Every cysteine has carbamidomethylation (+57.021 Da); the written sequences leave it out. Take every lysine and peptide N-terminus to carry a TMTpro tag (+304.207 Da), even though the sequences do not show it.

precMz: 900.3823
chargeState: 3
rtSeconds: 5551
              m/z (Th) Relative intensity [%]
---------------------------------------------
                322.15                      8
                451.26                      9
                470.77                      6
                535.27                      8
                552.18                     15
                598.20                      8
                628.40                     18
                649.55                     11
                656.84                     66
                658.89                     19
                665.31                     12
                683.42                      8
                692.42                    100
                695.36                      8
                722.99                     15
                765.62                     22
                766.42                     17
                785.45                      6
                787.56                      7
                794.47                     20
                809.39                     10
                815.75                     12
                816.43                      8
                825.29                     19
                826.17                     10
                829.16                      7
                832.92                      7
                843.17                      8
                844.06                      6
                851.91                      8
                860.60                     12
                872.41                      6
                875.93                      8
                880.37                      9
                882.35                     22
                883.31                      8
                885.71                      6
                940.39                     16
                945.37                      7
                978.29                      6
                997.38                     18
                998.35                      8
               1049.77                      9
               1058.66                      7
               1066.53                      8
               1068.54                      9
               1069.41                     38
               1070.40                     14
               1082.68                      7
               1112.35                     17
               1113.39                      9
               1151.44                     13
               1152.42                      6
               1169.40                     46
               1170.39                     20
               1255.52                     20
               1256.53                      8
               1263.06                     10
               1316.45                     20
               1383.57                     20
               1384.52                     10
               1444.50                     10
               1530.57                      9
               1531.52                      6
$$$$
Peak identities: y2 = 322.15, y4 = 552.18, y5 = 665.31, y6 = 825.29, y7 = 882.35, y8 = 997.38, y9 = 1112.35, y10 = 1169.40, y11 = 1316.45, y11^2 = 658.89, y13 = 1444.50, y13^2 = 722.99, y14^2 = 815.75, y15^2 = 880.37, b3 = 695.36, b4 = 809.39, b5 = 940.39, b5^2 = 470.77, b6 = 1069.41, b7 = 1255.52, b7^2 = 628.40, b8^2 = 656.84, b9 = 1383.57, b9^2 = 692.42, b10 = 1530.57, b11^2 = 794.47, b12^2 = 851.91, b19^2 = 1263.06, y10-H2O = 1151.44, b11-H2O^2 = 785.45, y6 isotope = 826.17, y7 isotope = 883.31, y8 isotope = 998.35, b6 isotope = 1070.40, y9 isotope = 1113.39, y10 isotope = 1170.39, b7 isotope = 1256.53, b9 isotope = 1384.52, b10 isotope = 1531.52
Candidates, best first:
1) MCVNMEWGAFGDN[+0.9840]GCLDDFR (confidence 98%)
Modified residues: deamidation on N13 | Molecular formula: C108[13C]7H168N28[15N]2O37S4 | Calculated mass: 2698.1245 Da | Mass error: +0.2 ppm | Taxon: Homo sapiens | Observed mass: 2698.125 Da

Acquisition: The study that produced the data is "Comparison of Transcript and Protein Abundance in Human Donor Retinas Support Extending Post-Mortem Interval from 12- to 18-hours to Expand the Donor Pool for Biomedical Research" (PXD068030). Sampled organism(s): Homo sapiens. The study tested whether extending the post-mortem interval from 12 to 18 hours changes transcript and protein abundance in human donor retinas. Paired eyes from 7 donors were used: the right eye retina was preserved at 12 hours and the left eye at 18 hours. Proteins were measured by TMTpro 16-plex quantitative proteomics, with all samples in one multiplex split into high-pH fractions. Conditions of this sample: material: retina (macular punch inferior to fovea); mixed in multiplex: post-mortem interval 12 h and 18 h, 7 donors; fraction: high pH fraction 25% acetonitrile. Proteolytic enzyme: trypsin. Fragmentation: CID; instrument: Orbitrap Eclipse. Low-resolution MS/MS; allow 0.5 m/z on fragment masses.